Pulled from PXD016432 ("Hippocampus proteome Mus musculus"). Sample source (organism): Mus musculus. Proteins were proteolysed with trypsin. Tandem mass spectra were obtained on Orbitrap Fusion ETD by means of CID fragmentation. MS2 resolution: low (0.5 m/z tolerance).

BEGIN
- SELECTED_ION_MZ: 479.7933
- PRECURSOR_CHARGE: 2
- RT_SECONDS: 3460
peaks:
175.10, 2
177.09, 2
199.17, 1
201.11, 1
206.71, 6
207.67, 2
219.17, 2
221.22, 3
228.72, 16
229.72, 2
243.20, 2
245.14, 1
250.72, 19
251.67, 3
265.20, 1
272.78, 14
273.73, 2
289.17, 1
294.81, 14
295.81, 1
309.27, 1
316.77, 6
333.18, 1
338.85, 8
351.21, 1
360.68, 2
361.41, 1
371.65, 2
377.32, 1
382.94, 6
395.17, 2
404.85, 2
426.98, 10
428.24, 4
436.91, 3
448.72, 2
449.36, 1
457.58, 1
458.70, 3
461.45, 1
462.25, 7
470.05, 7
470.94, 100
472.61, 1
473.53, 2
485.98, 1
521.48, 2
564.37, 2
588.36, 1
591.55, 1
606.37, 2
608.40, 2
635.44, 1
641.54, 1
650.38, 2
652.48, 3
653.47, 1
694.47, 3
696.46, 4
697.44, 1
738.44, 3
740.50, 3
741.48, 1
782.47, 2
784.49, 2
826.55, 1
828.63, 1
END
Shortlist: {"TIRSVLNR": "possible"}
Marked peaks:
| m/z | ion |
|---|---|
| 294.81 | y5^2+ |
| 652.48 | b6-18 |
| 470.94 | prec-18^2+ |